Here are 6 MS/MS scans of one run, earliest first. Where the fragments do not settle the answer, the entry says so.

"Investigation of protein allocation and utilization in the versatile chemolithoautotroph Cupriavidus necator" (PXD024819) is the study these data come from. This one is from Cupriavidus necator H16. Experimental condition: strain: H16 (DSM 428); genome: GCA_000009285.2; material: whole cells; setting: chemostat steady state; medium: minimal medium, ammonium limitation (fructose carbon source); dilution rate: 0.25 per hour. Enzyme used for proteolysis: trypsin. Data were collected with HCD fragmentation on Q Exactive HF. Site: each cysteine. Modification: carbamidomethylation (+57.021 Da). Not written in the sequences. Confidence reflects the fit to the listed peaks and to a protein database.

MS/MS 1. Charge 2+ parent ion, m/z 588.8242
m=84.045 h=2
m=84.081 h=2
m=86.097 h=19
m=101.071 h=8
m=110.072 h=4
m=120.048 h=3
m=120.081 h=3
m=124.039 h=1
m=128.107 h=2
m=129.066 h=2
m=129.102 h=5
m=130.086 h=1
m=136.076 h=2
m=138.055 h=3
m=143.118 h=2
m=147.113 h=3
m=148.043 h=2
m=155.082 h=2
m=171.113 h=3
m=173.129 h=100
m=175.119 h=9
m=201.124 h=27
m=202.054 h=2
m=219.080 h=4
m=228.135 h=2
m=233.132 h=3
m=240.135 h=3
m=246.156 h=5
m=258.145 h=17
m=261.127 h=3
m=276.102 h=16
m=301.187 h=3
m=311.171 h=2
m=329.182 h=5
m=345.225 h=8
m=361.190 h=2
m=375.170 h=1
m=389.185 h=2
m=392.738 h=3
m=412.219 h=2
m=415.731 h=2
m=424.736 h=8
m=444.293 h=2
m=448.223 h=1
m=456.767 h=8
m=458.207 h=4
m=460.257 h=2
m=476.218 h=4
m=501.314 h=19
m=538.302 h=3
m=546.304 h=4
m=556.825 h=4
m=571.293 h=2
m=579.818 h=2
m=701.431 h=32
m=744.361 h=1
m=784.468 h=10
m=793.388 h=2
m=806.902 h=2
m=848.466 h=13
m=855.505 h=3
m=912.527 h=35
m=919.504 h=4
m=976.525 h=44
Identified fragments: 175.119 = y1 | 246.156 = y2 | 345.225 = y3 | 444.293 = y4 | 501.314 = y5 | 701.431 = y7 | 848.466 = y8 | 424.736 = y8^2 | 919.504 = y9 | 460.257 = y9^2 | 976.525 = y10 | 538.302 = y11^2 | 201.124 = b2 | 258.145 = b3 | 329.182 = b4 | 476.218 = b5 | 784.468 = y8-CH4SO | 392.738 = y8-CH4SO^2 | 415.731 = y8-H2O^2 | 855.505 = y9-CH4SO | 912.527 = y10-CH4SO | 240.135 = b3-H2O | 311.171 = b4-H2O | 412.219 = b5-CH4SO | 458.207 = b5-H2O | 571.293 = b6-H2O | 173.129 = a2 | 301.187 = a4 | 448.223 = a5 | 556.825 = p-CH4SO^2 | 579.818 = p-H2O^2 | 101.071 = int GA-CO | 129.066 = int GA | 143.118 = int VA-CO | 171.113 = int VA | 219.080 = int AM(ox) | 228.135 = int VGA | 233.132 = int M(ox)L-CO | 261.127 = int M(ox)L | 276.102 = int GAM(ox) | 375.170 = int VGAM(ox) | 389.185 = int GAM(ox)L | 86.097 = L/I immonium
Best candidate: TVGAM(ox)LSGVVAR
Assignment confidence: confident, 99%

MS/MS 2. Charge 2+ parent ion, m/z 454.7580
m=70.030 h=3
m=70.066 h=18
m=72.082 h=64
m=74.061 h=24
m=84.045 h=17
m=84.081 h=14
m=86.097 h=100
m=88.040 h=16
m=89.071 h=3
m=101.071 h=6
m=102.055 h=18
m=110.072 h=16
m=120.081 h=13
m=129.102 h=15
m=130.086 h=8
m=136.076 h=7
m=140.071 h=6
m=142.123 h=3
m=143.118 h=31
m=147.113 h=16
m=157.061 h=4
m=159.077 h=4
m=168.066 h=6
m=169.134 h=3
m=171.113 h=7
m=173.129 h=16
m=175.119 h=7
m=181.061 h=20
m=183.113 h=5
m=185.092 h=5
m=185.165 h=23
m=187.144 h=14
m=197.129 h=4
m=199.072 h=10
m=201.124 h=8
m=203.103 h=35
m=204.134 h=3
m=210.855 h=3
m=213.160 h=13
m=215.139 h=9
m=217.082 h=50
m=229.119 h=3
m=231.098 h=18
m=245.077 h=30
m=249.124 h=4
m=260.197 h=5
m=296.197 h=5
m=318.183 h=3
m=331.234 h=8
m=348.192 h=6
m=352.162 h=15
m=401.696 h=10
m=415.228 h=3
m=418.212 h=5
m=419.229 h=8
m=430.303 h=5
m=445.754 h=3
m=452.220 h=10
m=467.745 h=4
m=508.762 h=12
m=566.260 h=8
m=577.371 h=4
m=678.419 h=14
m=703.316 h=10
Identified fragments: 147.113 = y1 | 260.197 = y2 | 331.234 = y3 | 430.303 = y4 | 577.371 = y5 | 678.419 = y6 | 231.098 = b2 | 129.102 = y1-H2O | 130.086 = y1-NH3 | 74.061 = a1 | 203.103 = a2 | 445.754 = p-H2O^2 | 318.183 = int FVA | 348.192 = int TFV | 419.229 = int TFVA | 72.082 = V immonium | 84.045 = E-H2O immonium | 84.081 = K-NH3 immonium | 86.097 = L/I immonium | 102.055 = E immonium | 120.081 = F immonium
Best candidate: TETFVAIK
Assignment confidence: confident, 99%

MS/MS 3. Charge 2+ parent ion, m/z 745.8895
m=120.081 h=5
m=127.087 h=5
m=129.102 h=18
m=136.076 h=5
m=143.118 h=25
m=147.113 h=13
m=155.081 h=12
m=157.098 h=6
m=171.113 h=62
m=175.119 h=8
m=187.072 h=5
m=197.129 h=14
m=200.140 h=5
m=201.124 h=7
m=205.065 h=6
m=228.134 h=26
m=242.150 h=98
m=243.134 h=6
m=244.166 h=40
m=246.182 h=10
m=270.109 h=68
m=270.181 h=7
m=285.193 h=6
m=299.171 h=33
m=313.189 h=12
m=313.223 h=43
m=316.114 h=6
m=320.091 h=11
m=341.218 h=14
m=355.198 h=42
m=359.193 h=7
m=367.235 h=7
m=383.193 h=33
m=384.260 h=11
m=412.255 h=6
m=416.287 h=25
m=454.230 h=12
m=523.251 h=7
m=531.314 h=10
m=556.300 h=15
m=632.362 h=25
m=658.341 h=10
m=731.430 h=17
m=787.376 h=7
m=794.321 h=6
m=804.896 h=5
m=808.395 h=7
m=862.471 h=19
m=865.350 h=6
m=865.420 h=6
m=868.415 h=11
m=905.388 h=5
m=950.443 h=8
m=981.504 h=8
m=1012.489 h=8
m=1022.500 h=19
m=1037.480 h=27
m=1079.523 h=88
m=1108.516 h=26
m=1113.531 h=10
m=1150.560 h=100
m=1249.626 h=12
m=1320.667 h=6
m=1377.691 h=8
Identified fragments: 147.113 = y1 | 246.182 = y2 | 416.287 = y4 | 531.314 = y5 | 632.362 = y6 | 731.430 = y7 | 862.471 = y8 | 1022.500 = y9 | 1079.523 = y10 | 1150.560 = y11 | 1249.626 = y12 | 1320.667 = y13 | 1377.691 = y14 | 171.113 = b2 | 242.150 = b3 | 341.218 = b4 | 412.255 = b5 | 129.102 = y1-H2O | 143.118 = a2 | 313.223 = a4 | 384.260 = a5 | 201.124 = int VT | 228.134 = int GAV | 270.181 = int GLV | 299.171 = int GAVA
Best candidate: IGAVAGCMVTDGLVK
Assignment confidence: confident, 99%

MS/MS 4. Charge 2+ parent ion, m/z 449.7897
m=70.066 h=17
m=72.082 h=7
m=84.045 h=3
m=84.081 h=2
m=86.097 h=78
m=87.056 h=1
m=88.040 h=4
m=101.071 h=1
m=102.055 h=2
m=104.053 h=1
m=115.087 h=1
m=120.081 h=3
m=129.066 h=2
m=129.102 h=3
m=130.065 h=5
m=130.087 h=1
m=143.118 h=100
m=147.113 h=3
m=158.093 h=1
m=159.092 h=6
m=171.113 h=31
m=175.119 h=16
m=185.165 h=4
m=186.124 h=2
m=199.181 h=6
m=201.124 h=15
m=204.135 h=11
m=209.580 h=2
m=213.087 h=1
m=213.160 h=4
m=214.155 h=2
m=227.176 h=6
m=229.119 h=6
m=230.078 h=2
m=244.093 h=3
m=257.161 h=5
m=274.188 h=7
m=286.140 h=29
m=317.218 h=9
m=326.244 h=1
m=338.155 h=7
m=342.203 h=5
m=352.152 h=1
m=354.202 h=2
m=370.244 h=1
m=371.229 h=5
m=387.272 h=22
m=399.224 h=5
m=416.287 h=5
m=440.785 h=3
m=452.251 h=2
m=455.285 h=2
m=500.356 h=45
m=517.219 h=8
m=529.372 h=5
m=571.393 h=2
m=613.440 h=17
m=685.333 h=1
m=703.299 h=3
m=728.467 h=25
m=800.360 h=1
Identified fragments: 175.119 = y1 | 500.356 = y4 | 613.440 = y5 | 728.467 = y6 | 171.113 = b2 | 286.140 = b3 | 399.224 = b4 | 158.093 = y1-NH3 | 143.118 = a2 | 371.229 = a4 | 440.785 = p-H2O^2 | 185.165 = int LV-CO | 199.181 = int LI-CO | 201.124 = int LD-CO | 213.160 = int LV | 227.176 = int LI | 229.119 = int LD | 326.244 = int LVL | 342.203 = int LDL | 72.082 = V immonium | 86.097 = L/I immonium | 88.040 = D immonium
Best candidate: GLDLVLIR
Assignment confidence: unlikely, 15%
Runners-up: GLLDVLIR (unlikely, 15%); LGLEVLVR (unlikely, 5%)

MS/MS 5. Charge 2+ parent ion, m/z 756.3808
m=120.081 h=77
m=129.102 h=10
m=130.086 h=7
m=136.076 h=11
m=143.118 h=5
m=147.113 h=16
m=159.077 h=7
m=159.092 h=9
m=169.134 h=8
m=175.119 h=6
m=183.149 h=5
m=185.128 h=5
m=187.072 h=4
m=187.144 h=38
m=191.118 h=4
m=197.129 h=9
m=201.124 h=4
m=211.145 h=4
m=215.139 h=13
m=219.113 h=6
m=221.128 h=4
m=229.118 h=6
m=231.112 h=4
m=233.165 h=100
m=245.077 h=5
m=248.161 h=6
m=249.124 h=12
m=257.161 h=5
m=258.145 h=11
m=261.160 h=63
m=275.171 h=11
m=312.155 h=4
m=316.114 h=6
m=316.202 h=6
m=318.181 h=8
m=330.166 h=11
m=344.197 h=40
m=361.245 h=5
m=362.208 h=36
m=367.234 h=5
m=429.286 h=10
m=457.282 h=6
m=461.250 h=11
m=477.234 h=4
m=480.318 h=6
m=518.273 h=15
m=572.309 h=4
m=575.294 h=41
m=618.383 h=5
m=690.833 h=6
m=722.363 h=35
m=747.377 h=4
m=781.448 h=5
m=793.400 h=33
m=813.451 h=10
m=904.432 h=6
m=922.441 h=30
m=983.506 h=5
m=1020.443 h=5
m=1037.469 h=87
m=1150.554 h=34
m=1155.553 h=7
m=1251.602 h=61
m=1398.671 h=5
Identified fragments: 147.113 = y1 | 275.171 = y2 | 461.250 = y3 | 518.273 = y4 | 575.294 = y5 | 722.363 = y6 | 793.400 = y7 | 922.441 = y8 | 1037.469 = y9 | 1150.554 = y10 | 1251.602 = y11 | 1398.671 = y12 | 261.160 = b2 | 362.208 = b3 | 129.102 = y1-H2O | 130.086 = y1-NH3 | 257.161 = y2-H2O | 258.145 = y2-NH3 | 904.432 = y8-H2O | 1020.443 = y9-NH3 | 690.833 = y12-H2O^2 | 344.197 = b3-H2O | 457.282 = b4-H2O | 572.309 = b5-H2O | 233.165 = a2 | 747.377 = p-H2O^2 | 187.144 = int TI-CO | 191.118 = int AF-CO | 197.129 = int TI-H2O | 201.124 = int ID-CO | 215.139 = int TI | 219.113 = int AF | 221.128 = int FT-CO | 229.118 = int ID | 231.112 = int FT-H2O | 245.077 = int DE | 249.124 = int FT | 312.155 = int TID-H2O | 316.114 = int DEA | 330.166 = int TID | 477.234 = int FTID | 120.081 = F immonium | 159.092 = W immonium
Best candidate: LFTIDEAFGGWQK
Assignment confidence: confident, 99%

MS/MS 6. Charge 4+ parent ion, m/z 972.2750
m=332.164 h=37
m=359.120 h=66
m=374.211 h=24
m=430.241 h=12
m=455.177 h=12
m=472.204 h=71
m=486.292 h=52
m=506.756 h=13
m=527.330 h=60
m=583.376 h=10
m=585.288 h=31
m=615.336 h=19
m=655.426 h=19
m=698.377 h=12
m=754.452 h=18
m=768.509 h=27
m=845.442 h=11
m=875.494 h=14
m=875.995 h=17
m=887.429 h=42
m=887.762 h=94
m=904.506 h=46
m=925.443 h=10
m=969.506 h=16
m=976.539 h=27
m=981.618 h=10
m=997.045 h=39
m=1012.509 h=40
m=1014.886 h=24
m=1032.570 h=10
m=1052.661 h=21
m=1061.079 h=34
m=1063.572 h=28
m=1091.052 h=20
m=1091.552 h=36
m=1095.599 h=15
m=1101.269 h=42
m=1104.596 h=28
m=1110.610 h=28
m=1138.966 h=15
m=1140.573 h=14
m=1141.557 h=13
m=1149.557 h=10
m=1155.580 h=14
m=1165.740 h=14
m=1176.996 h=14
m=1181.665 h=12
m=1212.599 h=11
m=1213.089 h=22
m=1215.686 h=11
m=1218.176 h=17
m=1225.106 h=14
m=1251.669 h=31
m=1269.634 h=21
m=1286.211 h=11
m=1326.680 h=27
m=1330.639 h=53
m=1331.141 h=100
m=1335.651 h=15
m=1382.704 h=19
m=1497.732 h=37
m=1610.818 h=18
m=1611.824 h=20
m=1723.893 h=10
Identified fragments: 527.330 = y5 | 655.426 = y6 | 768.509 = y7 | 981.618 = y9 | 1052.661 = y10 | 1165.740 = y11 | 583.376 = y11^2 | 754.452 = y15^2 | 875.995 = y18^2 | 904.506 = y19^2 | 997.045 = y21^2 | 1032.570 = y22^2 | 1061.079 = y23^2 | 1110.610 = y24^2 | 1286.211 = y27^2 | 1063.572 = y32^3 | 1101.269 = y33^3 | 1138.966 = y34^3 | 359.120 = b3 | 472.204 = b4 | 585.288 = b5 | 698.377 = b6 | 845.442 = b7 | 455.177 = b4-NH3
Best candidate: NDELILFIDELHTIVGAGQGGGEGGLDIANVLKPALAR
Assignment confidence: confident, 99%